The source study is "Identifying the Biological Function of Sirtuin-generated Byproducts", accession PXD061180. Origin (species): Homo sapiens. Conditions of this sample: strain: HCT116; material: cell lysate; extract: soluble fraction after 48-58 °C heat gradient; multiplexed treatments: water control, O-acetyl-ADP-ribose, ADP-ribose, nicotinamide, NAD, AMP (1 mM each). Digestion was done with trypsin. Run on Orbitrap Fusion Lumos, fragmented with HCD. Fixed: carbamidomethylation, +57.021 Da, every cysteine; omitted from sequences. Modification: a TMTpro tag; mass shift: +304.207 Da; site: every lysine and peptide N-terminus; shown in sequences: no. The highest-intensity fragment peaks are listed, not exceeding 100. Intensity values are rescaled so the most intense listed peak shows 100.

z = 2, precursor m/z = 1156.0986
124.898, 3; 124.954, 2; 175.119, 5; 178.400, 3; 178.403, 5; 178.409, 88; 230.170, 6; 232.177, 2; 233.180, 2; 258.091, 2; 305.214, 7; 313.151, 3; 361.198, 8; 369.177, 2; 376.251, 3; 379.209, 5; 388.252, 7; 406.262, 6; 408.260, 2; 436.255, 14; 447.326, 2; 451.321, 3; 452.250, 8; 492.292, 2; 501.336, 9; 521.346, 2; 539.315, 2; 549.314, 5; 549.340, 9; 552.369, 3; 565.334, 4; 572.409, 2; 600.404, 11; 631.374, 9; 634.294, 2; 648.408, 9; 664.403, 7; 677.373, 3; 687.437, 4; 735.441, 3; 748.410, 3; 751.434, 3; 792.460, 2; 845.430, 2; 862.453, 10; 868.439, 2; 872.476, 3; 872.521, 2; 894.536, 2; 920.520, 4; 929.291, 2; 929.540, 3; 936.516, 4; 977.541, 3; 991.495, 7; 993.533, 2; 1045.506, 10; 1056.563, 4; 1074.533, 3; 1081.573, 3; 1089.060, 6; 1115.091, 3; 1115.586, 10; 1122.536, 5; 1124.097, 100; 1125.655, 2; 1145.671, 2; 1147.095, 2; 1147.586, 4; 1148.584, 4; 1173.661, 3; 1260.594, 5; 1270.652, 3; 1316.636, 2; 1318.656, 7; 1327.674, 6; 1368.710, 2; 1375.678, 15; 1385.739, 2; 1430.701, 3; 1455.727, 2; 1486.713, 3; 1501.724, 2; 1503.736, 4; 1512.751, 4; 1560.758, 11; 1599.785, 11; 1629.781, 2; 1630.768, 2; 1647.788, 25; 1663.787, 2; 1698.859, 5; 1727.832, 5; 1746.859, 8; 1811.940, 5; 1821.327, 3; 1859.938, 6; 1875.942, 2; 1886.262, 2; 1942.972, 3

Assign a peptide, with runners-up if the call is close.
M[Oxidation]LVSGQGPVMENAQGLGFR (0.99)

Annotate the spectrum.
{"175.12": "y1 +R", "379.21": "y3 +GF", "492.29": "y4 +L", "549.31": "y5 +G", "677.37": "y6 +Q", "748.41": "y7 +A", "862.45": "y8 +N", "991.50": "y9 +E", "1122.54": "y10 +M", "1318.66": "y12 +PV", "1375.68": "y13 +G", "1503.74": "y14 +Q", "1560.76": "y15 +G", "1647.79": "y16 +S", "1746.86": "y17 +V", "1859.94": "y18 +L", "452.25": "b1 +M[Oxidation]", "565.33": "b2 +L", "664.40": "b3 +V", "751.43": "b4 +S", "936.52": "b6 +GQ", "993.53": "b7 +G", "361.20": "y3-H2O", "845.43": "y8-NH3", "1486.71": "y14-NH3", "1629.78": "y16-H2O", "1630.77": "y16-NH3", "501.34": "b2-CH4SO", "600.40": "b3-CH4SO", "687.44": "b4-CH4SO", "872.52": "b6-CH4SO", "929.54": "b7-CH4SO", "1125.66": "b9-CH4SO", "1385.74": "b11-CH4SO", "1124.10": "prec-CH4SO^2", "1147.10": "prec-H2O^2", "1147.59": "prec-NH3^2", "305.21": "tag ion"}

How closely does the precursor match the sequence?
The mass error is +1.8 ppm, as the calculated m/z is 1156.0965.

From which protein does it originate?
Haloacid dehalogenase-like hydrolase domain-containing 5 (HDHD5, Q9BXW7), residues 134 to 152.

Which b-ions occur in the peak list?
b1, b2, b3, b4, b6 and b7.